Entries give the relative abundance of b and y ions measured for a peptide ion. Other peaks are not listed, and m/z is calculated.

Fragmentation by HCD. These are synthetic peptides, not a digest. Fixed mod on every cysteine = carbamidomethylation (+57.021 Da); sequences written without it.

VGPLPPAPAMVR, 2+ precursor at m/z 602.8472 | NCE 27
1. 157.097 1 b(2)+
2. 254.150 18 b(3)+
3. 367.234 14 b(4)+
4. 419.734 92 y(8)++
5. 464.287 4 b(5)+
6. 476.276 1 y(9)++
7. 524.802 5 y(10)++
8. 553.313 5 y(11)++
9. 573.318 3 y(5)+
10. 741.408 16 y(7)+
11. 838.460 100 y(8)+
12. 951.544 2 y(9)+

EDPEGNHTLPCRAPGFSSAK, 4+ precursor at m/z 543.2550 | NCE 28
1. 147.113 3 y(1)+
2. 218.150 1 y(2)+
3. 245.077 8 b(2)+
4. 393.198 7 y(11)+++
5. 510.261 4 y(14)+++
6. 539.282 2 y(5)+
7. 548.275 3 y(15)+++
8. 567.283 31 y(16)+++
9. 589.293 51 y(11)++
10. 610.297 17 y(17)+++
11. 642.648 100 y(18)+++
12. 645.835 7 y(12)++
13. 680.990 4 y(19)+++
14. 693.357 1 y(7)+
15. 696.359 7 y(13)++
16. 764.888 2 y(14)++
17. 850.420 2 y(16)++
18. 914.942 1 y(17)++

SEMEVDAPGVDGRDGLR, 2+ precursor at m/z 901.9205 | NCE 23
1. 175.119 1 y(1)+
2. 345.224 19 y(3)+
3. 460.251 1 y(4)+
4. 477.165 1 b(4)+
5. 521.275 3 y(10)++
6. 556.794 100 y(11)++
7. 576.233 1 b(5)+
8. 614.307 1 y(12)++
9. 663.842 5 y(13)++
10. 673.374 20 y(6)+
11. 691.260 9 b(6)+
12. 762.297 4 b(7)+
13. 793.883 12 y(15)++
14. 1015.440 1 b(10)+
15. 1041.544 3 y(10)+
16. 1112.581 7 y(11)+
17. 1130.467 6 b(11)+
18. 1458.617 12 b(14)+

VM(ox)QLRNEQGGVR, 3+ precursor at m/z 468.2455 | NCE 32
1. 175.119 7 y(1)+
2. 247.111 6 b(2)+
3. 274.187 1 y(2)+
4. 322.681 1 b(5)++
5. 331.209 2 y(3)+
6. 375.170 2 b(3)+
7. 379.703 1 b(6)++
8. 388.230 15 y(4)+
9. 444.224 1 b(7)++
10. 458.241 10 y(8)++
11. 514.783 21 y(9)++
12. 516.289 9 y(5)+
13. 578.813 100 y(10)++
14. 645.331 3 y(6)+
15. 652.330 42 y(11)++
16. 758.398 1 b(6)+
17. 759.374 4 y(7)+
18. 887.440 1 b(7)+

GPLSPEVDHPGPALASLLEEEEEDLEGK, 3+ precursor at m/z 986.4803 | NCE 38
1. 147.113 7 y(1)+
2. 155.081 100 b(2)+
3. 204.134 46 y(2)+
4. 268.166 23 b(3)+
5. 333.177 23 y(3)+
6. 355.198 26 b(4)+
7. 446.261 28 y(4)+
8. 561.288 21 y(5)+
9. 690.330 10 y(6)+
10. 760.354 3 y(13)++
11. 763.386 1 b(16)++
12. 819.373 13 y(7)+
13. 932.447 6 b(9)+
14. 948.416 8 y(8)+
15. 1013.497 11 y(19)++
16. 1077.458 9 y(9)+
17. 1086.521 3 b(11)+
18. 1206.501 10 y(10)+
19. 1254.611 2 b(13)+
20. 1319.585 6 y(11)+
21. 1367.695 1 b(14)+
22. 1432.669 3 y(12)+
23. 1438.733 2 b(15)+
24. 1519.701 3 y(13)+
25. 1525.765 1 b(16)+
26. 1590.738 2 y(14)+
27. 1871.912 1 y(17)+

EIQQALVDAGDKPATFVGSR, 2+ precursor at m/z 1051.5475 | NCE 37
1. 175.119 12 y(1)+
2. 243.134 8 b(2)+
3. 262.151 4 y(2)+
4. 319.172 14 y(3)+
5. 371.193 21 b(3)+
6. 418.241 13 y(4)+
7. 499.251 12 b(4)+
8. 565.309 11 y(5)+
9. 570.288 36 b(5)+
10. 603.317 5 y(12)++
11. 660.831 5 y(13)++
12. 666.357 12 y(6)+
13. 683.372 6 b(6)+
14. 710.365 4 y(14)++
15. 737.394 5 y(7)+
16. 766.907 2 y(15)++
17. 802.426 3 y(16)++
18. 834.447 67 y(8)+
19. 962.542 100 y(9)+
20. 1077.569 7 y(10)+
21. 1134.590 28 y(11)+
22. 1205.627 53 y(12)+
23. 1320.654 54 y(13)+
24. 1419.723 33 y(14)+
25. 1532.807 21 y(15)+
26. 1603.844 11 y(16)+
27. 1731.902 2 y(17)+

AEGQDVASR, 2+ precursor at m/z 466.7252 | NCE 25
1. 175.119 12 y(1)+
2. 201.087 63 b(2)+
3. 262.151 11 y(2)+
4. 333.188 18 y(3)+
5. 432.257 14 y(4)+
6. 547.283 27 y(5)+
7. 732.363 100 y(7)+

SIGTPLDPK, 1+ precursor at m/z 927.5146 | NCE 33
1. 147.113 5 y(1)+
2. 201.123 14 b(2)+
3. 244.166 100 y(2)+
4. 258.145 9 b(3)+
5. 359.193 34 y(3)+
6. 569.329 65 y(5)+
7. 670.377 4 y(6)+
8. 684.356 27 b(7)+
9. 727.398 7 y(7)+

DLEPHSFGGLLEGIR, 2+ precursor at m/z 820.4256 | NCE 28
1. 175.119 3 y(1)+
2. 229.118 8 b(2)+
3. 345.224 5 y(3)+
4. 358.161 3 b(3)+
5. 379.232 1 y(7)++
6. 455.214 1 b(4)+
7. 474.267 2 y(4)+
8. 587.351 2 y(5)+
9. 592.273 5 b(5)+
10. 593.322 18 y(11)++
11. 641.849 100 y(12)++
12. 679.305 5 b(6)+
13. 700.435 1 y(6)+
14. 706.370 5 y(13)++
15. 757.457 3 y(7)+
16. 762.912 6 y(14)++
17. 814.478 14 y(8)+
18. 826.373 3 b(7)+
19. 883.394 1 b(8)+
20. 961.547 15 y(9)+
21. 1048.579 29 y(10)+
22. 1053.500 1 b(10)+
23. 1166.584 1 b(11)+
24. 1185.637 6 y(11)+
25. 1282.690 16 y(12)+
26. 1295.627 2 b(12)+
27. 1411.733 1 y(13)+

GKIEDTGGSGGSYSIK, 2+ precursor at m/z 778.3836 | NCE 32
1. 147.113 38 y(1)+
2. 186.124 100 b(2)+
3. 260.197 13 y(2)+
4. 299.208 61 b(3)+
5. 347.229 24 y(3)+
6. 428.250 15 b(4)+
7. 510.292 12 y(4)+
8. 543.277 18 b(5)+
9. 654.346 10 y(6)+
10. 711.367 19 y(7)+
11. 749.873 5 y(15)++
12. 798.399 14 y(8)+
13. 855.421 22 y(9)+
14. 912.442 49 y(10)+
15. 1013.490 51 y(11)+
16. 1128.517 50 y(12)+
17. 1257.559 61 y(13)+
18. 1296.570 10 b(14)+
19. 1370.643 28 y(14)+

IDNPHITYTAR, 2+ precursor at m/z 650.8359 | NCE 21
1. 175.119 7 y(1)+
2. 229.118 15 b(2)+
3. 246.156 2 y(2)+
4. 343.161 20 b(3)+
5. 347.204 4 y(3)+
6. 431.233 30 y(7)++
7. 440.214 3 b(4)+
8. 479.759 72 y(8)++
9. 510.267 7 y(4)+
10. 528.261 6 b(9)++
11. 536.780 100 y(9)++
12. 577.273 15 b(5)+
13. 594.294 34 y(10)++
14. 611.315 39 y(5)+
15. 690.357 28 b(6)+
16. 724.399 19 y(6)+
17. 791.405 5 b(7)+
18. 861.458 10 y(7)+
19. 954.468 2 b(8)+
20. 958.510 35 y(8)+
21. 1072.553 4 y(9)+
22. 1126.553 2 b(10)+

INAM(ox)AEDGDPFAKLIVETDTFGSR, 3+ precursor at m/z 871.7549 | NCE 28
1. 175.119 4 y(1)+
2. 228.134 59 b(2)+
3. 262.151 3 y(2)+
4. 299.171 44 b(3)+
5. 319.172 8 y(3)+
6. 446.207 23 b(4)+
7. 466.241 6 y(4)+
8. 506.241 2 y(9)++
9. 517.244 11 b(5)+
10. 567.289 23 y(5)+
11. 646.286 9 b(6)+
12. 682.315 16 y(6)+
13. 683.372 8 y(12)++
14. 688.811 10 b(13)++
15. 718.891 6 y(13)++
16. 745.353 24 b(14)++
17. 783.363 33 y(7)+
18. 801.895 4 b(15)++
19. 840.951 94 y(15)++
20. 851.429 5 b(16)++
21. 898.465 4 y(16)++
22. 912.406 58 y(8)+
23. 926.976 28 y(17)++
24. 933.362 18 b(9)+
25. 984.489 33 y(18)++
26. 1011.474 100 y(9)+
27. 1049.010 38 y(19)++
28. 1084.529 66 y(20)++
29. 1124.558 45 y(10)+
30. 1158.047 23 y(21)++
31. 1177.483 3 b(11)+
32. 1193.565 37 y(22)++
33. 1237.642 26 y(11)+
34. 1248.520 9 b(12)+
35. 1250.587 9 y(23)++
36. 1365.737 6 y(12)+
37. 1376.615 4 b(13)+
38. 1436.774 4 y(13)+
39. 1489.699 2 b(14)+
40. 1680.896 6 y(15)+

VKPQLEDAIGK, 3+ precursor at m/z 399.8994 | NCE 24
1. 147.113 15 y(1)+
2. 159.113 5 y(3)++
3. 194.631 2 y(4)++
4. 204.134 28 y(2)+
5. 227.145 3 b(4)++
6. 228.171 19 b(2)+
7. 252.145 3 y(5)++
8. 283.687 6 b(5)++
9. 317.218 17 y(3)+
10. 348.208 7 b(6)++
11. 373.208 5 y(7)++
12. 388.255 17 y(4)+
13. 405.721 4 b(7)++
14. 453.282 11 b(4)+
15. 485.764 100 y(9)++
16. 503.282 62 y(5)+
17. 549.811 100 y(10)++
18. 566.366 8 b(5)+
19. 632.325 38 y(6)+
20. 745.409 11 y(7)+
21. 810.436 3 b(7)+
22. 873.468 2 y(8)+
23. 881.473 4 b(8)+